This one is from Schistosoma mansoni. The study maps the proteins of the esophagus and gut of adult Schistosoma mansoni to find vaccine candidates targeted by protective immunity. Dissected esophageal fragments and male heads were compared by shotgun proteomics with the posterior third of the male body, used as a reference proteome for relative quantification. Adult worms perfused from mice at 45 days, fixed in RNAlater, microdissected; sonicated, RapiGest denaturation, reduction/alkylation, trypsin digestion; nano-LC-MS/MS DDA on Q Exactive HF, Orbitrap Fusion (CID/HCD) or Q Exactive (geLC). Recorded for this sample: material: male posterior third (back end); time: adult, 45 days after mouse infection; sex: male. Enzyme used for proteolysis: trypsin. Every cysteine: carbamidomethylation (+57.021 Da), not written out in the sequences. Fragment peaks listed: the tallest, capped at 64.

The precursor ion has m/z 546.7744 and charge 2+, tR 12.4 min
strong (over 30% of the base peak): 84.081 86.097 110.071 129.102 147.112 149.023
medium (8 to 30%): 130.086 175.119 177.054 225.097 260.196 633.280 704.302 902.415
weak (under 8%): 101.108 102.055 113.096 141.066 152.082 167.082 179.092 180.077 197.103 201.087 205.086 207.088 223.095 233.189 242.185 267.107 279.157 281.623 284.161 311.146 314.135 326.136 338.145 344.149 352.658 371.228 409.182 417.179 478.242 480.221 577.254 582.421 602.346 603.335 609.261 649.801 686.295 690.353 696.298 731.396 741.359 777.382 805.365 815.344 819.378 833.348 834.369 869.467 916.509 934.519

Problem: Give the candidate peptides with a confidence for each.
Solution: HSHEAAAEIK (prob. 99%)

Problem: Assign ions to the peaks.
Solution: 84.081: Imm-K-NH3, 86.097: Imm-L/I, 101.108: Imm-K, 102.055: Imm-E, 110.071: Imm-H, 129.102: y1-H2O, 130.086: y1-NH3, 147.112: y1, 197.103: a2, 201.087: internal EA, 207.088: b2-H2O, 225.097: b2, 242.185: y2-H2O, 260.196: y2, 267.107: internal HE, 281.623: b5^2, 338.145: internal HEA, 344.149: b3-H2O, 352.658: b7^2, 371.228: y3-H2O, 409.182: internal HEAA, 417.179: b8^2, 478.242: y9^2, 602.346: y6, 633.280: b6, 686.295: b7-H2O, 704.302: b7, 731.396: y7, 815.344: b8-H2O, 833.348: b8

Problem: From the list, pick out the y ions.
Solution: y1, y2, y6, y7 and y9.

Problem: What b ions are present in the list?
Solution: b2, b5, b6, b7 and b8.

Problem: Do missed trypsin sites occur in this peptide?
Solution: There are none.